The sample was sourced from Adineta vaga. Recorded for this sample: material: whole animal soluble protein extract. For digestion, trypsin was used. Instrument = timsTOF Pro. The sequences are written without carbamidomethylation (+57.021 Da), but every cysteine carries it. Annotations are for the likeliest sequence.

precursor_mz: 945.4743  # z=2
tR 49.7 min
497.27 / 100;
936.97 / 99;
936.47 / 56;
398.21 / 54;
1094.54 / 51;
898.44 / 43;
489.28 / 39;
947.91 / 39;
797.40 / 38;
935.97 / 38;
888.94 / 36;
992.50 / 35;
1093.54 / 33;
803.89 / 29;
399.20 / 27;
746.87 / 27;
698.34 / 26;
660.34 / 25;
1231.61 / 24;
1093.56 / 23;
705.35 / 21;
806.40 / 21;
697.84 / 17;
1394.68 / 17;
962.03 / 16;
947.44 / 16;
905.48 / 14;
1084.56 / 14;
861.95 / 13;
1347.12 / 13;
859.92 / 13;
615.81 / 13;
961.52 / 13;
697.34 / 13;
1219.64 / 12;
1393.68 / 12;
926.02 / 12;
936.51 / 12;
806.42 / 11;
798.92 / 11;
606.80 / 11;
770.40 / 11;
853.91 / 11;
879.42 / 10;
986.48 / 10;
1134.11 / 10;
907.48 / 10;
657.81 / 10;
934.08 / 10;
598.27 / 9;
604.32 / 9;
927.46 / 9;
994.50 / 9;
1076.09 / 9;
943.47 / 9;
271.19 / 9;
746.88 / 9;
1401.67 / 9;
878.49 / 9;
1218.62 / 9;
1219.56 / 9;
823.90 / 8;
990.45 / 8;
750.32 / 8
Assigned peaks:
497.27 → b5
936.97 → prec-NH3++
936.47 → prec-H2O++
398.21 → b4
898.44 → b8
489.28 → y4
797.40 → b7
888.94 → y16++
992.50 → y9
1093.54 → y10
803.89 → y14++
746.87 → y13++
698.34 → y12++ 2nd isotope
660.34 → b6
705.35 → y6
806.40 → y7
697.84 → y12++ isotope
1394.68 → y12 isotope
905.48 → y8
1084.56 → b10
615.81 → y11++
697.34 → y12++
1393.68 → y12
606.80 → y11-H2O++
1401.67 → b13
Leading candidate: [Acetyl]-AAVNVYHTSVTTDNLSR
Conf.: 0.99
Competing matches: none found
Elemental formula: C80H128N24O29
Monoisotopic mass: 1888.9279 Da
Error: +3.2 ppm
Intensity explained: 59%
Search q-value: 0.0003
Precursor neutral mass: 1888.934 Da